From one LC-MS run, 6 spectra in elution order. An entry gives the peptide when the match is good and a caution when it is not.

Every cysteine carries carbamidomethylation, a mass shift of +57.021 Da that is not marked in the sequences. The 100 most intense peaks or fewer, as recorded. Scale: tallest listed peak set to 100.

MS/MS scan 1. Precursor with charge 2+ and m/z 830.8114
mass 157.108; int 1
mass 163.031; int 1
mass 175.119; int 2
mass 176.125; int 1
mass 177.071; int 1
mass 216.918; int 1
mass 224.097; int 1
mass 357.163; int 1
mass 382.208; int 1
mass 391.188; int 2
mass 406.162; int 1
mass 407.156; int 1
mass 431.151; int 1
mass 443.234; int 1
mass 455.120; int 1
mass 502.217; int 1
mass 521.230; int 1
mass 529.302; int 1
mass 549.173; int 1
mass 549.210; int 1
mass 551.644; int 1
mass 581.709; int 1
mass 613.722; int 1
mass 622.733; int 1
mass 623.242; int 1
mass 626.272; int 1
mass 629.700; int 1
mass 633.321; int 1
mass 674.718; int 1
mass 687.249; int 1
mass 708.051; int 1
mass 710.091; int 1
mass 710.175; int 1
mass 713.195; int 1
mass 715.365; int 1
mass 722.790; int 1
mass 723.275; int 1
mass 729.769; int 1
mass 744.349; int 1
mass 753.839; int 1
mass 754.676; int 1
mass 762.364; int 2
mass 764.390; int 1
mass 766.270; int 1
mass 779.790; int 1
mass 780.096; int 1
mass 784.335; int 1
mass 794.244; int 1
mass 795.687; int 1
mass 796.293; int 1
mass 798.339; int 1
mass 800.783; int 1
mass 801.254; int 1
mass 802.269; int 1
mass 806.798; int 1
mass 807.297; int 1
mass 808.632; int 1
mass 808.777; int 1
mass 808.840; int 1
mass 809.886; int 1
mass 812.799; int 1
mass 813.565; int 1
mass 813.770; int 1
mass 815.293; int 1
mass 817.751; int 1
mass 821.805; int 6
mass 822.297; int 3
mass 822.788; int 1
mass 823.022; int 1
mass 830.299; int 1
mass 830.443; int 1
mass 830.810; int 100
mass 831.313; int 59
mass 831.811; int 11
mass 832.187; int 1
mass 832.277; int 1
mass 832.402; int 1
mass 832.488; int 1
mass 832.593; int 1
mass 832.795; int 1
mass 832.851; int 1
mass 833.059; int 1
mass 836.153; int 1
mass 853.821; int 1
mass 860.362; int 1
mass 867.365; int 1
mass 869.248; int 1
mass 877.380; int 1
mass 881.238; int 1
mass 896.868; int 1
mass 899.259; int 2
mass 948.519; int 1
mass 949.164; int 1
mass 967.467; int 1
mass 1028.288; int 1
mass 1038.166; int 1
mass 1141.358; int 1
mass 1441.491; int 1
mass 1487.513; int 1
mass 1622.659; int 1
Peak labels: no ion series assigned
Rank 1: unassigned

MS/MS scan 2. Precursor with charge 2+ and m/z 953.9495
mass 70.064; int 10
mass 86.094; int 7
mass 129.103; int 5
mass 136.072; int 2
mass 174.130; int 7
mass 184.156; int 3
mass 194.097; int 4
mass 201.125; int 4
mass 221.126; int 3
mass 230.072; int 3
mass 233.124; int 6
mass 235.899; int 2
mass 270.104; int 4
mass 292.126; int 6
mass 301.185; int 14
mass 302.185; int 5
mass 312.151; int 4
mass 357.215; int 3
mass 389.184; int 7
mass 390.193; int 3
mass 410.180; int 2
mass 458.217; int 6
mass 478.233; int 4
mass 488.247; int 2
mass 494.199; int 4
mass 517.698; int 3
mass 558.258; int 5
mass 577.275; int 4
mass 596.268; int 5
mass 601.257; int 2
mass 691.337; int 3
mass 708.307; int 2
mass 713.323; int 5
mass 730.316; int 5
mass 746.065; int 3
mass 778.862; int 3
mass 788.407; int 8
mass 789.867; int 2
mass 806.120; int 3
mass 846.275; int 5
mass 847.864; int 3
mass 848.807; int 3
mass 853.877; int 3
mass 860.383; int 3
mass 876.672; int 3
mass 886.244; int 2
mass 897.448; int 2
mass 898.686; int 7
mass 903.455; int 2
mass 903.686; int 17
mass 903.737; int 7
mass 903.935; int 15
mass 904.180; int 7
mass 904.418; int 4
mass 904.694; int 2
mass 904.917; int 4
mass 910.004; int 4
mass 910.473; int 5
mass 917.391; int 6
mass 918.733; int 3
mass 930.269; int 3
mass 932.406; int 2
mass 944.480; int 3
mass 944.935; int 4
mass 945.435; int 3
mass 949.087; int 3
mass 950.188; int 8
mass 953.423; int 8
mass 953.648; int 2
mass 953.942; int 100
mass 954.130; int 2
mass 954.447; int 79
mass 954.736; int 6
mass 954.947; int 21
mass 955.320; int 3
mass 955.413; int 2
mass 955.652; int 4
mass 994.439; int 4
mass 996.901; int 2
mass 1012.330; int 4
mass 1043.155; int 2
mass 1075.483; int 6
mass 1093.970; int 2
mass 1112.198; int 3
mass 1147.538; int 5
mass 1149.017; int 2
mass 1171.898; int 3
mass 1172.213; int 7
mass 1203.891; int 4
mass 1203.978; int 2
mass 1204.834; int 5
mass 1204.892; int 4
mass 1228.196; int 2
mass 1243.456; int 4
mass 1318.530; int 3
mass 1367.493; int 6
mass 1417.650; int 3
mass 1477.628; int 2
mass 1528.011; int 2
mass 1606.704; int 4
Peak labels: no ion series assigned
Rank 1: none found

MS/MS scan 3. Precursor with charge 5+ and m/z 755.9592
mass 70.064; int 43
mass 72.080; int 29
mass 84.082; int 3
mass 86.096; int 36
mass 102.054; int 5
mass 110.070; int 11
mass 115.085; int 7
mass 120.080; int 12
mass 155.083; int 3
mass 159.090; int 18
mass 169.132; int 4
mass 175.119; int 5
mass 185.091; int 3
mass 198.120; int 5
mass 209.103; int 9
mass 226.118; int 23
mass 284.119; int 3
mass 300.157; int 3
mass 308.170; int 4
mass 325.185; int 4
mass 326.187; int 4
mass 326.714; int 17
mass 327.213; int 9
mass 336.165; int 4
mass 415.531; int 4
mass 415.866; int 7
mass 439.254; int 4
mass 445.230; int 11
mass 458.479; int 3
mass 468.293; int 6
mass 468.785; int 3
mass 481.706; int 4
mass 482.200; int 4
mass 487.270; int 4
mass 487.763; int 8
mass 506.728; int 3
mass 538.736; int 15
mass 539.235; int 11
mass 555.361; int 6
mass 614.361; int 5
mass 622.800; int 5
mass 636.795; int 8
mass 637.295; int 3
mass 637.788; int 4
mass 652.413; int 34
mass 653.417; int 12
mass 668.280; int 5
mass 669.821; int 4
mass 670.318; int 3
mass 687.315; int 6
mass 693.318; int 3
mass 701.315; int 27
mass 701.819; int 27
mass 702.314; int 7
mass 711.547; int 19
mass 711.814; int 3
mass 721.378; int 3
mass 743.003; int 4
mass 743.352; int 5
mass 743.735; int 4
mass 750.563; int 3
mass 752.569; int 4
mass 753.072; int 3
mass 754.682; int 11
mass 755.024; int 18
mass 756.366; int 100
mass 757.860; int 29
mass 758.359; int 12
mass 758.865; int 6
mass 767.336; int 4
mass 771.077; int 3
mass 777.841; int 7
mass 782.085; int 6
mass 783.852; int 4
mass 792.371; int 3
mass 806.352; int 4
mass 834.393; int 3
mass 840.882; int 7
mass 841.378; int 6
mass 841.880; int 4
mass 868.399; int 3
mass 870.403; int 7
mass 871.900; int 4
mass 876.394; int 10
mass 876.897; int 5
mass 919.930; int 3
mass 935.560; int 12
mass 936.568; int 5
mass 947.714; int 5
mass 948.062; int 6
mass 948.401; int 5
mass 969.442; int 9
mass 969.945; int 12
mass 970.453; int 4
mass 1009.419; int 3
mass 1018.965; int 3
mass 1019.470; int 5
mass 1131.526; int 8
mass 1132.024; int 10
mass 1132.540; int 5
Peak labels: imm. P 70.064, imm. V 72.080, imm. L/I 86.096, imm. E 102.054, imm. H 110.070, imm. F 120.080, internal-PG 155.083, imm. W 159.090, y(1) 175.119, internal-PS 185.091, b(2) 209.103, internal-PQ 226.118, b(6)^2 300.157, b(3) 308.170, internal-PQV 325.185, y(6)^2 326.714, y(6)^2 13C 327.213, internal-PVEL 439.254, b(4) 445.230, y(9)^2 468.293, b(9)^2 481.706, b(11)^2 538.736, b(11)^2 13C 539.235, y(5) 555.361, b(13)^2 636.795, b(13)^2 13C 637.295, y(6) 652.413, y(6) 13C 653.417, b(14)^2 701.315, b(14)^2 13C 701.819, b(15)^2 757.860, b(15)^2 13C 758.359, b(15)^2 13C2 758.865, y(15)^2 767.336, y(16)^2 840.882, y(16)^2 13C 841.378, y(16)^2 13C2 841.880, b(17)^2 870.403, y(17)^2 876.394, y(17)^2 13C 876.897, b(18)^2 919.930, y(9) 935.560, y(9) 13C 936.568, y(18)^2 969.442, y(18)^2 13C 969.945, y(18)^2 13C2 970.453, y(19)^2 1018.965, y(19)^2 13C 1019.470, y(21)^2 1131.526, y(21)^2 13C 1132.024
Rank 1: HAVHPGESM[+15.9949]GGPVELPQVWAFSADDGDPSVPGPILR, carrying a potassium ion in place of a proton (+37.956 Da) at an undetermined site [fairly confident]
Source protein: Membrane protein (aniA, I3R6M2)

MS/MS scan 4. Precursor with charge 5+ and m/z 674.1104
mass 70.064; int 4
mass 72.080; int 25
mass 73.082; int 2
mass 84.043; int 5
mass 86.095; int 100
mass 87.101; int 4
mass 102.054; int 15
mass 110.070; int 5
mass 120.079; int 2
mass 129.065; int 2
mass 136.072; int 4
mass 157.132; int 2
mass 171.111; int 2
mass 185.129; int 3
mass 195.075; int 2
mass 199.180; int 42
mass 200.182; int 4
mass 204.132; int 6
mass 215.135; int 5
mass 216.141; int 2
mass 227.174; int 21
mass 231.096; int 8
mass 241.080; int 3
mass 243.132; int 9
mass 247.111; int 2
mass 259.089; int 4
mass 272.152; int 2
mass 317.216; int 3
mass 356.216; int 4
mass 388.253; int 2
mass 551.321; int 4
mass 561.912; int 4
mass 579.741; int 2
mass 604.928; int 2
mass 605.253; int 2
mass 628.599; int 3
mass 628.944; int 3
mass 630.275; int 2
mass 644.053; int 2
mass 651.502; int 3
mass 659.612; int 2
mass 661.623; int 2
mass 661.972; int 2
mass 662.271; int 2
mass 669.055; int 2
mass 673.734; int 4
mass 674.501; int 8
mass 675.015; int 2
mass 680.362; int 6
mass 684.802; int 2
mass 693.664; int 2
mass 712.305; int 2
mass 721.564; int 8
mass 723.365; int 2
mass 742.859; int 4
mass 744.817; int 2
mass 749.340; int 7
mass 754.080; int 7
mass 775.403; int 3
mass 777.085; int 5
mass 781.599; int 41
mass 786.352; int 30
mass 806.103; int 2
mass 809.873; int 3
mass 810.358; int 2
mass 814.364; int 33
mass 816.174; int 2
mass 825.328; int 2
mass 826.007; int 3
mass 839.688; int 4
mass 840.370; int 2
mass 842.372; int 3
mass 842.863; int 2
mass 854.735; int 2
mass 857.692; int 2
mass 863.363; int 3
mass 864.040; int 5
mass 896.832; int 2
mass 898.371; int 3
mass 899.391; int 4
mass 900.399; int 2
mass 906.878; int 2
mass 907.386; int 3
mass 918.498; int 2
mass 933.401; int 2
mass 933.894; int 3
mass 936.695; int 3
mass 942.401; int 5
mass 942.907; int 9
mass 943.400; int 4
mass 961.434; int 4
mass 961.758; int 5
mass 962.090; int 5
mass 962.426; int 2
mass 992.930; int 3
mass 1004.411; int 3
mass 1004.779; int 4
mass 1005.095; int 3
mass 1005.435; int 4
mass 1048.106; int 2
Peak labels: imm. V 72.080, imm. V 13C 73.082, imm. E-18 84.043, imm. L/I 86.095, imm. E 102.054, imm. H 110.070, imm. Y 136.072, internal-AI-28 157.132, internal-VA 171.111, internal-AI 185.129, a(2) 199.180, a(2) 13C 200.182, y(2) 204.132, b(2) 227.174, internal-EE-28 231.096, internal-EE-18 241.080, internal-LE 243.132, internal-EE 259.089, y(3) 317.216, b(3) 356.216, y(4) 388.253, y(5) 551.321, y(15)^3 561.912, y(16)^3 604.928, y(17)^3 628.599, y(18)^3 661.623, y(6) 680.362, y(12)^2 684.802, b(22)^3 839.688, y(15)^2 842.372, b(23)^3 863.363, y(16)-17^2 898.371, y(24)^3 899.391, y(16)^2 906.878, y(16)^2 13C 907.386, y(17)-18^2 933.401, y(17)-17^2 933.894, y(17)^2 942.401, y(17)^2 13C 942.907, y(26)^3 961.434
Rank 1: ILEEGEEARDELVAEAEDHIDDAVEYAIGK and a calcium ion in place of two protons (+37.947 Da), position not fixed by the fragments [fairly confident]
Source protein: ATP synthase subunit H (atpH, I3R1C5)

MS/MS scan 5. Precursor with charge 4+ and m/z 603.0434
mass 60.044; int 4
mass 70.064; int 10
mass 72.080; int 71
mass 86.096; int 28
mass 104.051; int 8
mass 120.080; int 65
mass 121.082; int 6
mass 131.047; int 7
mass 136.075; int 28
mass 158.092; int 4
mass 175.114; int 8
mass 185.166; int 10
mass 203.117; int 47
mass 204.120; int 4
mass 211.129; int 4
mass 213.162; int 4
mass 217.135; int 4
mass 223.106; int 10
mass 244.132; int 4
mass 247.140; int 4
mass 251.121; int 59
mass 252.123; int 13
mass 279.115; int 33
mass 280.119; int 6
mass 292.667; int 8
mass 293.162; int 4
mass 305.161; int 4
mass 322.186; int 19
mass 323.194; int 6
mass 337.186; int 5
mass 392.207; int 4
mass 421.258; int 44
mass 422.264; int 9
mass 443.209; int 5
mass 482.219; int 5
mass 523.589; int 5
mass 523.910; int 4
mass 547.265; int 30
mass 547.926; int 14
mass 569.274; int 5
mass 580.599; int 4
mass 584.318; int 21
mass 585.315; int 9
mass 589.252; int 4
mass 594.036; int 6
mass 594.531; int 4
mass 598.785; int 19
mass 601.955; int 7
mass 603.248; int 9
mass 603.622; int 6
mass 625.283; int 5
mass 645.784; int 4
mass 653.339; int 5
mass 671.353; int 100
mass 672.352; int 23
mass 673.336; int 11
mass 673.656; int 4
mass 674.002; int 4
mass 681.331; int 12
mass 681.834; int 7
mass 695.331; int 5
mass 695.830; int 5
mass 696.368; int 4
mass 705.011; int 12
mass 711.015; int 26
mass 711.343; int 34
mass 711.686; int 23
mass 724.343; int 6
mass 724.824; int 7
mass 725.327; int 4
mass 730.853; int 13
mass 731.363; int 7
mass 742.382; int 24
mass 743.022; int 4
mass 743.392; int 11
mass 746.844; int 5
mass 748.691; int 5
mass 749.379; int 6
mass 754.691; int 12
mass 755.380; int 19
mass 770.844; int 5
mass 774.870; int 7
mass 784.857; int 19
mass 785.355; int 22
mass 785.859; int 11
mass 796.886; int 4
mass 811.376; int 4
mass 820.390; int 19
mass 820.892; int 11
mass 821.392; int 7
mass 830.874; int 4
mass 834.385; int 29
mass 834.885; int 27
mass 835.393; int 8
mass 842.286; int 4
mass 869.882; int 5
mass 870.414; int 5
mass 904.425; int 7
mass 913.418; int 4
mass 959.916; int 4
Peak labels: imm. S 60.044, imm. P 70.064, imm. V 72.080, imm. L/I 86.096, imm. M 104.051, imm. F 120.080, imm. F 13C 121.082, imm. Y 136.075, y(1)-17 158.092, y(3)^2 211.129, a(2) 251.121, a(2) 13C 252.123, b(2) 279.115, b(2) 13C 280.119, y(4)^2 292.667, y(2)-17 305.161, y(2) 322.186, b(3) 392.207, y(3) 421.258, y(3) 13C 422.264, internal-LVDD 443.209, y(4) 584.318, precursor-17^4 598.785, y(5)-18 653.339, y(5) 671.353, y(5) 13C 672.352, y(17)^3 673.336, y(18)^3 711.015, y(18)^3 13C 711.343, y(12)^2 724.343, y(6) 742.382, y(6) 13C 743.392, y(19)^3 754.691, b(13)^2 784.857, b(13)^2 13C 785.355, b(13)^2 13C2 785.859, b(14)^2 834.385, b(14)^2 13C 834.885, b(14)^2 13C2 835.393, b(16)-18^2 904.425, b(16)^2 913.418
Rank 1: FMLVDDKLPELDNVASYVFR and a calcium ion in place of two protons (+37.947 Da), position not fixed by the fragments [fairly confident]
Source protein: ABC transporter (HFX_1477, I3R4M5)

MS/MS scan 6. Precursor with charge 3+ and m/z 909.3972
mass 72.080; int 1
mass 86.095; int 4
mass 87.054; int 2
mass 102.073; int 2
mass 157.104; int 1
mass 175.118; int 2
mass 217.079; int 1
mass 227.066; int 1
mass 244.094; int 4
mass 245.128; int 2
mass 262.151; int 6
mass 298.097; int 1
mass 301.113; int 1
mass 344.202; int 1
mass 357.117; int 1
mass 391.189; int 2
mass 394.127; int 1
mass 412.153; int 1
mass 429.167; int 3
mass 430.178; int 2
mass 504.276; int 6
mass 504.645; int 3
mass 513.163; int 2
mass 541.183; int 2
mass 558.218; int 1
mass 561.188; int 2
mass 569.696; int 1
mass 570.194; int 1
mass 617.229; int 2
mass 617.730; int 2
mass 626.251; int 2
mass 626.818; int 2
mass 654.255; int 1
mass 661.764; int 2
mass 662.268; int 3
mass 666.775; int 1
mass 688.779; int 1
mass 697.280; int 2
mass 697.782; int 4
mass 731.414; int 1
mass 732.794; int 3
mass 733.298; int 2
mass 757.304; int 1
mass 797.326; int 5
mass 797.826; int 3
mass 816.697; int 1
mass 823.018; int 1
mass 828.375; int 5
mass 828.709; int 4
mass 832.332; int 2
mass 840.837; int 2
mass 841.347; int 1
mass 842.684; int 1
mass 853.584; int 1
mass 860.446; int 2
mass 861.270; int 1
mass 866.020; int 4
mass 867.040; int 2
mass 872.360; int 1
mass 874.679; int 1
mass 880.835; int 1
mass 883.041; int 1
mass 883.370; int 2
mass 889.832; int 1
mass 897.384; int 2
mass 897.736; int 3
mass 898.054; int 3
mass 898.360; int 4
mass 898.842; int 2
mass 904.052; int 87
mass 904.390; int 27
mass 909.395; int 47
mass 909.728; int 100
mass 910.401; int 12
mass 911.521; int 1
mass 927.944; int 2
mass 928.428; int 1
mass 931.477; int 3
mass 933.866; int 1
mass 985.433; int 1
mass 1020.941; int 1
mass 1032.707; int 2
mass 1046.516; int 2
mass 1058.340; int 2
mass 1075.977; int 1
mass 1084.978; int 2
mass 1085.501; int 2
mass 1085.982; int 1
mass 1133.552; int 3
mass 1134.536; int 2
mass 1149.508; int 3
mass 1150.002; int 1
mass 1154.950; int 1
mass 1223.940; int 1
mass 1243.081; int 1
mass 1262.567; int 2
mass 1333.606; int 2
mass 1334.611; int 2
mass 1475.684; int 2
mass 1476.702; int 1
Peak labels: imm. L/I 86.095, imm. N 87.054, y(1) 175.118, b(2)-17 227.066, b(2) 244.094, y(2)-17 245.128, y(2) 262.151, b(3) 301.113, y(3) 391.189, b(4)-17 412.153, b(4) 429.167, y(4) 504.276, b(5)-17 541.183, b(5) 558.218, y(6) 731.414, b(7) 757.304, y(7) 860.446, precursor^3 909.395, precursor^3 13C 909.728, y(17)^2 927.944, y(8) 931.477, y(18)^2 985.433, y(19)^2 1020.941, y(9) 1046.516, y(20)-18^2 1075.977, y(20)^2 1084.978, y(10) 1133.552, y(21)^2 1149.508, y(21)^2 13C 1150.002, y(11) 1262.567, y(12) 1333.606, y(12) 13C 1334.611, y(14) 1475.684
Rank 1: QDGQEQADDIIAAAESDAENILESR plus a potassium ion in place of a proton (+37.956 Da), site not determined [fairly confident]
Source protein: A-type ATP synthase subunit E (atpE, I3R1C8)

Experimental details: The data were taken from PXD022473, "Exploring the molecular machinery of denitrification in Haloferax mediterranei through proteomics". Sample: Haloferax mediterranei ATCC 33500. The sample: strain: R-4 (ATCC 33500); material: membrane fraction (detergent micelles); genotype: wild type; treatment: anaerobic with 50 mM nitrate (denitrifying); time: 6 days anaerobic incubation; medium: 20% salt water with 0.5% yeast extract; extract: Triton X-100 solubilised membrane proteins; method: reversed-phase peptide LC, positive ESI QTOF, Auto MS/MS. Digestion of the proteins employed trypsin. For these spectra the fragmentation method was CID.